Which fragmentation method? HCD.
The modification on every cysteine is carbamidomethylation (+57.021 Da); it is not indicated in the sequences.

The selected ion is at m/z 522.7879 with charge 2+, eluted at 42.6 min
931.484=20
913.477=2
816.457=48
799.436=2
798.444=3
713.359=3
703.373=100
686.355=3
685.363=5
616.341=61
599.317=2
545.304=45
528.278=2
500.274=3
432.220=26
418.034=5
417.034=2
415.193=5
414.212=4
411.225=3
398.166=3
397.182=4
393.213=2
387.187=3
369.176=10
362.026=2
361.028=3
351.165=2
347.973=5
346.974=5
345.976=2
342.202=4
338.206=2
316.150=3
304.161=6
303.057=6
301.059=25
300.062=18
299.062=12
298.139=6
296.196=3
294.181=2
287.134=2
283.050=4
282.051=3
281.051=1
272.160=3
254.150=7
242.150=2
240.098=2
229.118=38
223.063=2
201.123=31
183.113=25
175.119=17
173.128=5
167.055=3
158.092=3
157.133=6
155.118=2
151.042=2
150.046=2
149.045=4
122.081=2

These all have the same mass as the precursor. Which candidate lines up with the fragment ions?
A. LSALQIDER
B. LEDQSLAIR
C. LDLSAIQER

Answer: C
Series b and y, matched ions: 5 for A, 2 for B and 11 for C.

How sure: 99%
Peak annotations:
y1-NH3 158.092
y1 175.119
a2 201.123
b2 229.118
IQ internal 242.150
LSA-H2O internal 254.150
LSA internal 272.160
y2-NH3 287.134
DLS-H2O internal 298.139
y2 304.161
DLS internal 316.150
b3 342.202
DLSA internal 387.187
b4-H2O 411.225
y3-H2O 414.212
y3-NH3 415.193
y3 432.220
b5 500.274
y4-NH3 528.278
y4 545.304
y5-NH3 599.317
y5 616.341
y6-H2O 685.363
y6 703.373
y7-H2O 798.444
y7-NH3 799.436
y7 816.457
y8-H2O 913.477
y8 931.484